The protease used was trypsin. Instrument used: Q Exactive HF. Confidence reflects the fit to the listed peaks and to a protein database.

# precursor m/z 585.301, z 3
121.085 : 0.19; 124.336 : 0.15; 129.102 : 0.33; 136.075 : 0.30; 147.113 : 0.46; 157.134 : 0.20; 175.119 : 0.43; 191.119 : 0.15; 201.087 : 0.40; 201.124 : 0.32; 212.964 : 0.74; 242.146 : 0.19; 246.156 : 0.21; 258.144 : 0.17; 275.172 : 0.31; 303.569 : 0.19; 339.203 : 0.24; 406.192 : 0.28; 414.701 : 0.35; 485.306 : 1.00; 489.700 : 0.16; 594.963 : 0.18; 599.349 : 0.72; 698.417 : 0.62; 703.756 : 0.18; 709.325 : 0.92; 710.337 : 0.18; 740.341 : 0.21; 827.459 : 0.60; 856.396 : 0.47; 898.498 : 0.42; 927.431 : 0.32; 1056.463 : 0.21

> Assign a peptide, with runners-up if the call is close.
GQHLSDAFAQ(+0.98)VNPLQK
Estimated confidence: 99%

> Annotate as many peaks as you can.
* 129.102 = y1-H2O
* 147.113 = y1
* 201.087 = AQ(+0.98) internal
* 201.124 = LS internal
* 258.144 = y2-NH3
* 275.172 = y2
* 339.203 = PLQ internal
* 485.306 = y4
* 599.349 = y5
* 698.417 = y6
* 709.325 = b7
* 827.459 = y7
* 856.396 = b8
* 898.498 = y8
* 927.431 = b9
* 1056.463 = b10

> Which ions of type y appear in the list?
y1, y2, y4, y5, y6, y7 and y8.

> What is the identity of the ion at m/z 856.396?
Ion: b8. m/z: 856.396. Corresponds to the first 8 residues (GQHLSDAF), charge 1+.

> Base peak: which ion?
What appears at m/z 485.306 is y4, namely the last 4 residues (PLQK), charge 1+.

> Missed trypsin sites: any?
Zero.